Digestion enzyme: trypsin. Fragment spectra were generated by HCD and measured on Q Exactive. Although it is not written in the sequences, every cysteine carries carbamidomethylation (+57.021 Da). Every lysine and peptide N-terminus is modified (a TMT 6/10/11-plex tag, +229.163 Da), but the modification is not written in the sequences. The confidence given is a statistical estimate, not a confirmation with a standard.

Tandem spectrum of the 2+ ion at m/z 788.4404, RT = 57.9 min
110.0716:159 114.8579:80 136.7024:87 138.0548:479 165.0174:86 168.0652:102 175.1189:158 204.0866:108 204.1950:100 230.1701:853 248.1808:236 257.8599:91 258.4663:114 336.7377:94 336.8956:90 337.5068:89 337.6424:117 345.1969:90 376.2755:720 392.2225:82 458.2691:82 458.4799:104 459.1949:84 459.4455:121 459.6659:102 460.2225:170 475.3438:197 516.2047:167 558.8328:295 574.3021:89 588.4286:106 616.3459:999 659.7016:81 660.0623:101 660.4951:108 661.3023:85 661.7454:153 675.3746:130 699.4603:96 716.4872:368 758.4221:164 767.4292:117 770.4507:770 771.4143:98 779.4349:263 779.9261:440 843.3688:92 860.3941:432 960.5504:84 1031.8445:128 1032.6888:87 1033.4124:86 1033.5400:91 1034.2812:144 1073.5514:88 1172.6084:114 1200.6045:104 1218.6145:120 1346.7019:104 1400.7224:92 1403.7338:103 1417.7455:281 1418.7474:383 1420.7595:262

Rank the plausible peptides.
- DDREDQLVK - confident

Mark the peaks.
| m/z | ion |
|---|---|
| 376.28 | y(1) |
| 475.34 | y(2) |
| 588.43 | y(3) |
| 716.49 | y(4) |
| 960.55 | y(6) |
| 558.83 | y(7)++ |
| 616.35 | y(8)++ |
| 345.20 | b(1) |
| 460.22 | b(2) |
| 860.39 | b(5) |
| 1200.60 | b(8) |
| 699.46 | y(4)-NH3 |
| 843.37 | b(5)-NH3 |
| 1172.61 | a(8) |
| 779.43 | p-H2O++ |
| 779.93 | p-NH3++ |
| 516.20 | int DRED |
| 230.17 | whole tag |

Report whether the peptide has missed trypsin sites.
Yes, 1: after R3.

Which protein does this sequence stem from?
CAP-Gly domain-containing linker protein 1 (Clip1, Q922J3), residues 866 to 874.

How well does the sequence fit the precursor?
We calculate m/z 788.4408, so the error is -0.5 ppm.

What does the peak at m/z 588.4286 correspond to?
That peak, m/z 588.4286, is y(3): the last 3 residues (LVK), charge 1+.